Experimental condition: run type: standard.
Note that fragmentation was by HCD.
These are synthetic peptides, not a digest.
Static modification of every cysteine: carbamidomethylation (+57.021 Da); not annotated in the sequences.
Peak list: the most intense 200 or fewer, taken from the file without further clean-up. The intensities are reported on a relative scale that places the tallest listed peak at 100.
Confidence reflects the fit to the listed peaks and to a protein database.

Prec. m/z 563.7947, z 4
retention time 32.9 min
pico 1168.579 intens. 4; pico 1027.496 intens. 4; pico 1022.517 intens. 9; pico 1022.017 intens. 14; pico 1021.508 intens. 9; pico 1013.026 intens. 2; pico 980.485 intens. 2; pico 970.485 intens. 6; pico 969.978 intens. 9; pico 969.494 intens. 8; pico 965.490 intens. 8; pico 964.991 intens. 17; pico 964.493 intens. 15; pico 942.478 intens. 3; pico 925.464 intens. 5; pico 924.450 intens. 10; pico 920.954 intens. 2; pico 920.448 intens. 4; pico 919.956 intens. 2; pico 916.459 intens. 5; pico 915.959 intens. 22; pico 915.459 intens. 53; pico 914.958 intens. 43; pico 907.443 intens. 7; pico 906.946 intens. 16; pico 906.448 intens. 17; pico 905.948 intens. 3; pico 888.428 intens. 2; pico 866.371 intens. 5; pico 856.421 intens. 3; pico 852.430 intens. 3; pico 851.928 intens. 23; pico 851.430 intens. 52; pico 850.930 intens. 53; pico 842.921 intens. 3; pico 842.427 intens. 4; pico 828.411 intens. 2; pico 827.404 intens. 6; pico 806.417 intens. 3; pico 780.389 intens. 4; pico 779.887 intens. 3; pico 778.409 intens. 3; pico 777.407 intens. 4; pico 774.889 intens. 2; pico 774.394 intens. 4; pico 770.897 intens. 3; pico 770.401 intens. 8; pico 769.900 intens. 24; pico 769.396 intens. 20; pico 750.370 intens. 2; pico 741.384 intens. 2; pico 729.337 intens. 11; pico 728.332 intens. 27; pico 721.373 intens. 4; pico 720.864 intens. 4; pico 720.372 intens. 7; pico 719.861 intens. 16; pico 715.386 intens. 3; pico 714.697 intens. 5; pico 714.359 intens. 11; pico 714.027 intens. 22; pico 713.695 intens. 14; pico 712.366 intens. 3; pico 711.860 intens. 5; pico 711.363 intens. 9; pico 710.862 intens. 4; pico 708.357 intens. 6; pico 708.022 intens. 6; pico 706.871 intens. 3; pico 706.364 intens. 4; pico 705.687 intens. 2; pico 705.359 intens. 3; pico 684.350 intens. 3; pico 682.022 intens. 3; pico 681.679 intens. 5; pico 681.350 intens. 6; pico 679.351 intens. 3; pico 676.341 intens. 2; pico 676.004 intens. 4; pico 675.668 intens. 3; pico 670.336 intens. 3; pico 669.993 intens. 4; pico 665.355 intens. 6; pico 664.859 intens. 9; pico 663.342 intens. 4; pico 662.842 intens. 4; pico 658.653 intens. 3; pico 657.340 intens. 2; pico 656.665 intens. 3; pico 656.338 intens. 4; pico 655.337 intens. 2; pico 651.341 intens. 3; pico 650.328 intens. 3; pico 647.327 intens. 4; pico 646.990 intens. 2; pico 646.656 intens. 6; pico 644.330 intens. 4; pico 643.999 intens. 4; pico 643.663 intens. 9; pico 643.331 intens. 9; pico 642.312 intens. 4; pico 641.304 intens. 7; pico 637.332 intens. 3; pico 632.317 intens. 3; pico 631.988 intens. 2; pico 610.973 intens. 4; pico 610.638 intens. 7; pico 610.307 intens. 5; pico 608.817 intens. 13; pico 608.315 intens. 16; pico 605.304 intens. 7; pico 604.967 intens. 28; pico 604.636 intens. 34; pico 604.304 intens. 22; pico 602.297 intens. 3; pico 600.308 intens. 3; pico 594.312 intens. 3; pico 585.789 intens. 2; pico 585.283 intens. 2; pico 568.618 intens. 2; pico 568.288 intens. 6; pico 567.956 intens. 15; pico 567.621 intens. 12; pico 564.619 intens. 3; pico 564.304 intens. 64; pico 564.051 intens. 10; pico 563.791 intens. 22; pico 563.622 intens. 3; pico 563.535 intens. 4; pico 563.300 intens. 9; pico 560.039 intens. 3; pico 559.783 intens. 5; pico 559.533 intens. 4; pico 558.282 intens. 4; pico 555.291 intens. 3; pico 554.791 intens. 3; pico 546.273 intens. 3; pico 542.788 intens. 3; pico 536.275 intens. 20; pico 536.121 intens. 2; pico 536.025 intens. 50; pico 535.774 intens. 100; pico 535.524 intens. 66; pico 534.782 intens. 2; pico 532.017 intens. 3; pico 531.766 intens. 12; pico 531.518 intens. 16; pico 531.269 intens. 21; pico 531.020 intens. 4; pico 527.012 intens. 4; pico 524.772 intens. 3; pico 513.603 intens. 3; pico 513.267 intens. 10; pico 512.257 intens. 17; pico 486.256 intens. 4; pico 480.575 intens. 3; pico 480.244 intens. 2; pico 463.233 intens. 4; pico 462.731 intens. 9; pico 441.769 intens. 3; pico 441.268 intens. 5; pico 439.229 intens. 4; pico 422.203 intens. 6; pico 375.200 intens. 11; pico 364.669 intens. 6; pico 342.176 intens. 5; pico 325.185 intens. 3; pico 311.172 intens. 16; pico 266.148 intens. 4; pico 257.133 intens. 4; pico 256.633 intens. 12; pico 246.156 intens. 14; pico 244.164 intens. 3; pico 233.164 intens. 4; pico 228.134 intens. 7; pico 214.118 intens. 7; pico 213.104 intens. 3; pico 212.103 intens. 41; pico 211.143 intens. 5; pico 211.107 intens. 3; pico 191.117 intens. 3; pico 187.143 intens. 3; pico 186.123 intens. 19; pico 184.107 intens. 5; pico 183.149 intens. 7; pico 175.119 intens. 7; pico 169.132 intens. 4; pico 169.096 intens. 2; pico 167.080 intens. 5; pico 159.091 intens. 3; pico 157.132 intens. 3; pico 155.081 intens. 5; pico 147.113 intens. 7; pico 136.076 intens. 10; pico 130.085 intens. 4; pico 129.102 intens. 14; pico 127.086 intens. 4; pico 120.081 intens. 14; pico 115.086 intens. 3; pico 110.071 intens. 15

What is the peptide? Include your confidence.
{"IPNVQYVNRPFPVSEHEAR": 0.99}

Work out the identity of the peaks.
110.071 [Imm-H] | 120.081 [Imm-F] | 136.076 [Imm-Y] | 175.119 [y1] | 183.149 [a2] | 184.107 [internal-PN-CO] | 186.123 [internal-NV-CO] | 211.143 [b2] | 212.103 [internal-PN] | 213.104 [internal-PN isotope] | 214.118 [internal-NV] | 228.134 [internal-VQ] | 246.156 [y2] | 256.633 [y4^2] | 257.133 [y4^2 isotope] | 311.172 [internal-PNV] | 325.185 [b3] | 342.176 [internal-NVQ] | 364.669 [y6^2] | 375.200 [y3] | 439.229 [internal-PNVQ] | 462.731 [y8^2] | 463.233 [y8^2 isotope] | 480.244 [y12^3] | 480.575 [y12^3 isotope] | 512.257 [y4] | 513.267 [y13^3] | 513.603 [y13^3 isotope] | 535.524 [y18^4] | 535.774 [y18^4 isotope] | 536.025 [y18^4 2nd isotope] | 536.275 [y18^4 3rd isotope] | 559.533 [precursor-NH3^4] | 559.783 [precursor-NH3^4 isotope] | 560.039 [precursor-NH3^4 2nd isotope] | 563.791 [precursor^4] | 567.621 [y14^3] | 567.956 [y14^3 isotope] | 568.288 [y14^3 2nd isotope] | 568.618 [y14^3 3rd isotope] | 602.297 [internal-PNVQY] | 610.307 [y15^3] | 610.638 [y15^3 isotope] | 610.973 [y15^3 2nd isotope] | 641.304 [y5] | 642.312 [y5 isotope] | 643.331 [y16^3] | 643.663 [y16^3 isotope] | 643.999 [y16^3 2nd isotope] | 644.330 [y16^3 3rd isotope] | 656.338 [b11-NH3^2] | 662.842 [y11^2] | 663.342 [y11^2 isotope] | 664.859 [b11^2] | 665.355 [b11^2 isotope] | 681.350 [y17^3] | 681.679 [y17^3 isotope] | 710.862 [y12-H2O^2] | 713.695 [y18^3] | 714.027 [y18^3 isotope] | 714.359 [y18^3 2nd isotope] | 714.697 [y18^3 3rd isotope] | 715.386 [b6] | 719.861 [y12^2] | 728.332 [y6] | 729.337 [y6 isotope] | 769.396 [y13^2] | 769.900 [y13^2 isotope] | 770.401 [y13^2 2nd isotope] | 770.897 [y13^2 3rd isotope] | 827.404 [y7] | 828.411 [y7 isotope] | 850.930 [y14^2] | 851.430 [y14^2 isotope] | 851.928 [y14^2 2nd isotope] | 852.430 [y14^2 3rd isotope] | 905.948 [y15-H2O^2] | 906.448 [y8-H2O] | 914.958 [y15^2] | 915.459 [y15^2 isotope] | 915.959 [y15^2 2nd isotope] | 916.459 [y15^2 3rd isotope] | 924.450 [y8] | 964.493 [y16^2] | 964.991 [y16^2 isotope] | 965.490 [y16^2 2nd isotope] | 1021.508 [y17^2] | 1022.017 [y17^2 isotope] | 1022.517 [y17^2 2nd isotope] | 1168.579 [y10]